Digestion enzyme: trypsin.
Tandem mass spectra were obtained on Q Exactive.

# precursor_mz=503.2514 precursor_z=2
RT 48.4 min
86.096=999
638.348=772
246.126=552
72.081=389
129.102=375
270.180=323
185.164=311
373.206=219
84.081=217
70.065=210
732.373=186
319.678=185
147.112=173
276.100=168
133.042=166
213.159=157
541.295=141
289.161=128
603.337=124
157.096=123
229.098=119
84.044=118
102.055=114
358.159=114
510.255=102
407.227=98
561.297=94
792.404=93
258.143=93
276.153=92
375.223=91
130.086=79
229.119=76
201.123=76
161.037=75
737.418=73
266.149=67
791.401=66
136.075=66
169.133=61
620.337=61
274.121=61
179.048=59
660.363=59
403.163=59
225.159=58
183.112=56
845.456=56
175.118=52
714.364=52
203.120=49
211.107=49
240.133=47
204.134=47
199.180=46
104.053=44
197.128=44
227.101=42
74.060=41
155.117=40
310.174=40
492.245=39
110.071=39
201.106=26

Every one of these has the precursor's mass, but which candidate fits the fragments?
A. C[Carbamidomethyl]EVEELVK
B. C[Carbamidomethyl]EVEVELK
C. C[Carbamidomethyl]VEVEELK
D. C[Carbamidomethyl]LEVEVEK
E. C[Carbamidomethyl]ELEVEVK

Which one? D, C[Carbamidomethyl]LEVEVEK.

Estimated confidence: 0.99
Ions assigned:
| m/z | ion |
|---|---|
| 147.112 | y1+ |
| 276.153 | y2+ |
| 375.223 | y3+ |
| 603.337 | y5+ |
| 732.373 | y6+ |
| 845.456 | y7+ |
| 274.121 | b2+ |
| 403.163 | b3+ |
| 129.102 | y1-H2O+ |
| 130.086 | y1-NH3+ |
| 258.143 | y2-H2O+ |
| 714.364 | y6-H2O+ |
| 133.042 | a1+ |
| 246.126 | a2+ |
| 358.159 | internal-EVE |
| 72.081 | immonium V |
| 84.044 | immonium E-H2O |
| 84.081 | immonium K-NH3 |
| 86.096 | immonium L/I |
| 102.055 | immonium E |
Likely interfering peptide: GVIVPPAPEK, 2+, precursor 503.80. Ions: b2+ 157.096, b3+ 270.180, y3+ 373.206, y5+ 541.295, y6+ 638.348, y7+ 737.418